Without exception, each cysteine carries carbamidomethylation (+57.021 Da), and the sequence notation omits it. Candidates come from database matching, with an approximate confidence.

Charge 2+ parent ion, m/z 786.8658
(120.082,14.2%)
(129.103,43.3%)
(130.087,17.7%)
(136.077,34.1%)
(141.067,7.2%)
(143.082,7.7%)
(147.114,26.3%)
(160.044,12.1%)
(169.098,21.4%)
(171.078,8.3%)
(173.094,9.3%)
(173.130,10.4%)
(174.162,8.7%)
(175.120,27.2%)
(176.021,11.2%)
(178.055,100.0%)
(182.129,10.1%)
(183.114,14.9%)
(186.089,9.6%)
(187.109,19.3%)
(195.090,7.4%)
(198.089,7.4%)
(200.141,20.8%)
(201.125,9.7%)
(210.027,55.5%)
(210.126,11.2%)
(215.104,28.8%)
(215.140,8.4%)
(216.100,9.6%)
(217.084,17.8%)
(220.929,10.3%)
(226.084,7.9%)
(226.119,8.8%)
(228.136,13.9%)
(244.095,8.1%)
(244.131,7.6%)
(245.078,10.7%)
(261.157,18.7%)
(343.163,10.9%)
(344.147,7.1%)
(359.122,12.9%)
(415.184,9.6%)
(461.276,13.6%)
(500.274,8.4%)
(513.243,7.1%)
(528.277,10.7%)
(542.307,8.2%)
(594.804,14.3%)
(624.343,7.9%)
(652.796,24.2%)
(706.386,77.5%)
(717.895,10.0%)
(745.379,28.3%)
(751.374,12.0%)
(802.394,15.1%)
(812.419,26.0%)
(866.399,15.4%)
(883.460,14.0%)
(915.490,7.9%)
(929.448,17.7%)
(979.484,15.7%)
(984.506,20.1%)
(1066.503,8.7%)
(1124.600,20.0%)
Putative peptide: VDENMTASTYSLNK (very strong, 99%)
Mods: none
Theoretical neutral mass: 1571.7137 Da
Precursor mass error: +2.1 ppm
Bond coverage: 9 of 13
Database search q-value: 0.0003
Measured neutral mass: 1571.717 Da
Order not shown by the fragments: V1-D2, N4-M5, S8-T9, S11-L12
Fragment ions:
- y1, 147.114
- y2, 261.157
- y4, 461.276
- y5, 624.343
- y7, 812.419
- y8, 883.460
- y9, 984.506
- b2, 215.104
- b3, 344.147
- y1-H2O, 129.103
- y1-NH3, 130.087
- y2-NH3, 244.131
- a2, 187.109
- int. DEN, 359.122
- imm(Y), 136.077

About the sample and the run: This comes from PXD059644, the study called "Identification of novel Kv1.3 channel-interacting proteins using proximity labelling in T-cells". Sample organism: Homo sapiens. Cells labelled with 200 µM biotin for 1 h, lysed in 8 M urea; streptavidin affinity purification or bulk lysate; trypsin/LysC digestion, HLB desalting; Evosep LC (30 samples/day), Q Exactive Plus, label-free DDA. Sample details: strain: Jurkat clone E6-1; material: cells; medium: RPMI-1640 with 10% FBS. The digestion used trypsin. Fragments with a clear isotope pattern were recalculated as singly charged ions.